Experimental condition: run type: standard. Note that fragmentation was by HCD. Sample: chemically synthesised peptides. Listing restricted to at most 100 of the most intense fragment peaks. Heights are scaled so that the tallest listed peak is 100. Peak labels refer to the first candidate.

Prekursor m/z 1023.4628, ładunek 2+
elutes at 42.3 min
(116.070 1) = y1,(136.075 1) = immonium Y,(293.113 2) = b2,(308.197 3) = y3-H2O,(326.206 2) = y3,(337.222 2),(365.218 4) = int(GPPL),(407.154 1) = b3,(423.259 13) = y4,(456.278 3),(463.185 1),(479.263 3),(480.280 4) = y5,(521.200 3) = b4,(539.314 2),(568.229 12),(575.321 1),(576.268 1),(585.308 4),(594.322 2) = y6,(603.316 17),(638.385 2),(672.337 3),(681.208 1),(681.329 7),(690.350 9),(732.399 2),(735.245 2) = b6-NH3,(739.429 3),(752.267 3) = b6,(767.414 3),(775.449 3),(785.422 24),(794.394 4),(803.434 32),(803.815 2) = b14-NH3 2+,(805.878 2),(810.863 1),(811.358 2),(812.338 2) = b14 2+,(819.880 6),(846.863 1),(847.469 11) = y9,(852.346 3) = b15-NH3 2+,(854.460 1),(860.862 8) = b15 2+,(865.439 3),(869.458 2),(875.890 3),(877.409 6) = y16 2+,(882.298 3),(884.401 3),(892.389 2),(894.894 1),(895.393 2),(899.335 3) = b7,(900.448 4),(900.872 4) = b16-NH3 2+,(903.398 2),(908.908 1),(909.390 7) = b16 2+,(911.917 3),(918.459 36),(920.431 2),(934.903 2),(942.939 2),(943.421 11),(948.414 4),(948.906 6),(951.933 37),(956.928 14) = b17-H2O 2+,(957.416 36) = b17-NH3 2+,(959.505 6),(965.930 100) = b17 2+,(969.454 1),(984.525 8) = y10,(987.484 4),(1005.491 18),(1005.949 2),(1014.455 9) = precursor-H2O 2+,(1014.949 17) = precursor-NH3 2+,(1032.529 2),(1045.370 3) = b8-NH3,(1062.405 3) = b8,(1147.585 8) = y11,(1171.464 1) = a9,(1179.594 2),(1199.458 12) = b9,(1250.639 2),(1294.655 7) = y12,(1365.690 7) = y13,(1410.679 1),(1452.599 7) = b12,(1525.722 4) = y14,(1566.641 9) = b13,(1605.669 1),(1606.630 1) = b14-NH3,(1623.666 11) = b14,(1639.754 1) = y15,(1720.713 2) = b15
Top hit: YENNC(+57.02)AFYHPGVNGPPLP
Match confidence: 0.99
Modified residues: carbamidomethylation on C5 | Precursor error: +0.4 ppm | Residues whose order the peaks leave open: Y1-E2, P10-V12